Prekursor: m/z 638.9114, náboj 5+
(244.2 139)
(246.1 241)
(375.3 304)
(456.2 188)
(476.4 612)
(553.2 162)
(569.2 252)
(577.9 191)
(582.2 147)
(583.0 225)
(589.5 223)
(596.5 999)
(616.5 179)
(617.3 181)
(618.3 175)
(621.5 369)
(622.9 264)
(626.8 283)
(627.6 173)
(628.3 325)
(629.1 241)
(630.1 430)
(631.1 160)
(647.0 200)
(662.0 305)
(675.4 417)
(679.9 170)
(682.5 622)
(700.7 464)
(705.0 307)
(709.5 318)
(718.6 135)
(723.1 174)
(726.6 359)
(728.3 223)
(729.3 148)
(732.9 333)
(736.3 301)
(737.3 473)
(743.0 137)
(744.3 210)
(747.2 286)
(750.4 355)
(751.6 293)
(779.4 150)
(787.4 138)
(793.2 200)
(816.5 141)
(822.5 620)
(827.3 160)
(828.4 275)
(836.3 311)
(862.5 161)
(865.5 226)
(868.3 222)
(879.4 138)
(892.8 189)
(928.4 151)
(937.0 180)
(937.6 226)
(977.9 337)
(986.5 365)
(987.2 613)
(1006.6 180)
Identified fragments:
375.3 → y3
476.4 → y4
589.5 → y5
736.3 → y6
865.5 → y7
879.4 → b17 2+
937.0 → b18 2+
986.5 → b19 2+
246.1 → b3 or y2
Matches:
1. STGTGKPM(+15.99)EITGTHTEIDVPSAVEM(+15.99)ITEAR, 0.90
Mods: oxidation on M8 and oxidation on M25; Chemical formula: C132H220N36O51S2; Monoisotopic mass: 3189.5170 Da; Precursor mass error: +1.1 ppm; Backbone bonds with an ion: 8 of 29; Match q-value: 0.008; Neutral mass: 3189.521 Da; Order taken from the database: S1-I17, P20-V23, E28-R30

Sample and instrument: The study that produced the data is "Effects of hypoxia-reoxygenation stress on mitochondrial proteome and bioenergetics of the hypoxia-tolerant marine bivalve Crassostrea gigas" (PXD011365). The sample comes from Magallana gigas. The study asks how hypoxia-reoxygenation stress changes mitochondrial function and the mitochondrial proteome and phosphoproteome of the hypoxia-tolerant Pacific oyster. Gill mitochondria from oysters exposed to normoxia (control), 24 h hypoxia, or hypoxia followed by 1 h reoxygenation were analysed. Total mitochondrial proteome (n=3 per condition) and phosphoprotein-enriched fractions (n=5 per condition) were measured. Conditions of this sample: material: gill mitochondria. Digest: trypsin. For these spectra the fragmentation method was CID. Low-resolution MS/MS; allow 0.5 m/z on fragment masses.